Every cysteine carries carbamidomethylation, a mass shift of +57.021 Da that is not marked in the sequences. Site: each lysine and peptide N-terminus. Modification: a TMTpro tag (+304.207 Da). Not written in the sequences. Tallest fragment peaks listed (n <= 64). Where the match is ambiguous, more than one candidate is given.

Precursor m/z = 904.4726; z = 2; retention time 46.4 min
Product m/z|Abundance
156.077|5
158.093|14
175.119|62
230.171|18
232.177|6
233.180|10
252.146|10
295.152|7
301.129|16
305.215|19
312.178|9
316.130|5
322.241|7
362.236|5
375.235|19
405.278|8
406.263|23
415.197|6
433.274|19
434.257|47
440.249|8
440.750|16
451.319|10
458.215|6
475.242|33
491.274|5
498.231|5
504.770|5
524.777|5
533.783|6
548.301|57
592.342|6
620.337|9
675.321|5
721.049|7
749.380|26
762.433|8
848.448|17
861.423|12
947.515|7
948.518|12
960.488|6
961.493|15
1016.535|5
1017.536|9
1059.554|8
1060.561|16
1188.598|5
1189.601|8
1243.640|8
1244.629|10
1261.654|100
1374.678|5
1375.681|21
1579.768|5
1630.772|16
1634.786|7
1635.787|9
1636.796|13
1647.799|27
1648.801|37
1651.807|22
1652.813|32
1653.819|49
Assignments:
y1 +R 175.119
y2 +H 312.178
y3 +Y 475.242
y5 +AE 675.321
y7 +SV 861.423
y8 +V 960.488
y9 +V 1059.554
y10 +E 1188.598
y11 +W 1374.678
b1 +E 434.257
b2 +W 620.337
b3 +E 749.380
b4 +V 848.448
b5 +V 947.515
y1-NH3 158.093
y2-NH3 295.152
y3-NH3 458.215
b6-H2O 1016.535
a1 406.263
a2 592.342
int. WEV 415.197
whole tag 305.215
Candidate sequences:
- EWEVVSVAEYHR, very strong, 99%
PTMs: only the fixed ones
Theoretical neutral mass: 1806.9225 Da
Error: +4.5 ppm
Intensity explained: 33%
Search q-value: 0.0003
Source protein: Oxidation resistance protein 1 (Oxr1, A0A8I6A1T7)
Residues: 666-677
Neutral mass: 1806.931 Da
Order taken from the database: S6-V7, A8-E9

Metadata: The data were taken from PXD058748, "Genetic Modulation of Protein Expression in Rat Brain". Sample source (organism): Rattus norvegicus. enzyme=trypsin. For these measurements the instrument was Orbitrap Fusion and fragmentation was done by HCD.